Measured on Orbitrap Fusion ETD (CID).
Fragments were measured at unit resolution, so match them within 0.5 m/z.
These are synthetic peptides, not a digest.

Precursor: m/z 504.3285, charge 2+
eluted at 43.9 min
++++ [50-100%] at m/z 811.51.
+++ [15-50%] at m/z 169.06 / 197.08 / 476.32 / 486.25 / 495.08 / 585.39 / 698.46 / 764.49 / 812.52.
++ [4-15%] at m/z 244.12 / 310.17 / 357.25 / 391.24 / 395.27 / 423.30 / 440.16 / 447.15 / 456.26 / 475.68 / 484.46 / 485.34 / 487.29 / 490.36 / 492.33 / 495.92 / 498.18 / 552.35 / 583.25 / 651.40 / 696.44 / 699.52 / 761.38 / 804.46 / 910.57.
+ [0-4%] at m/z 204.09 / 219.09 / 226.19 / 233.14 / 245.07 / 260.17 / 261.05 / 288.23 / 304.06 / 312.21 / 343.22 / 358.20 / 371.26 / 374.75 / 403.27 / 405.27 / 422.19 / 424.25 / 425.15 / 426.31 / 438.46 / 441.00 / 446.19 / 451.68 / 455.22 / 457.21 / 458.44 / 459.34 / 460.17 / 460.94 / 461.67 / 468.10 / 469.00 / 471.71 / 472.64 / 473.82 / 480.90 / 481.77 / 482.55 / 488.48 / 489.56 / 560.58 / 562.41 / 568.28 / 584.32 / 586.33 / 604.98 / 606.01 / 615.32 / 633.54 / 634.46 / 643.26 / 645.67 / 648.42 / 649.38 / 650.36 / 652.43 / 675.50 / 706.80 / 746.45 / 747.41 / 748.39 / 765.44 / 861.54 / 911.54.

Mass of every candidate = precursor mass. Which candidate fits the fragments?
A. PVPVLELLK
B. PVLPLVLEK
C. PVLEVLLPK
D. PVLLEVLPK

D - PVLLEVLPK.

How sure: 99%
Fragment ions: 244.12 [y2], 357.25 [y3], 456.26 [y4], 585.39 [y5], 698.46 [y6], 811.51 [y7], 910.57 [y8], 197.08 [b2], 310.17 [b3], 423.30 [b4], 552.35 [b5], 651.40 [b6], 764.49 [b7], 861.54 [b8], 226.19 [y2-18], 568.28 [y5-17], 405.27 [b4-18], 746.45 [b7-18], 169.06 [a2], 495.08 [precursor-18^2+], 358.20 [y3 M+1], 424.25 [b4 M+1], 457.21 [y4 M+1], 586.33 [y5 M+1], 652.43 [b6 M+1], 699.52 [y6 M+1], 765.44 [b7 M+1], 812.52 [y7 M+1], 911.54 [y8 M+1]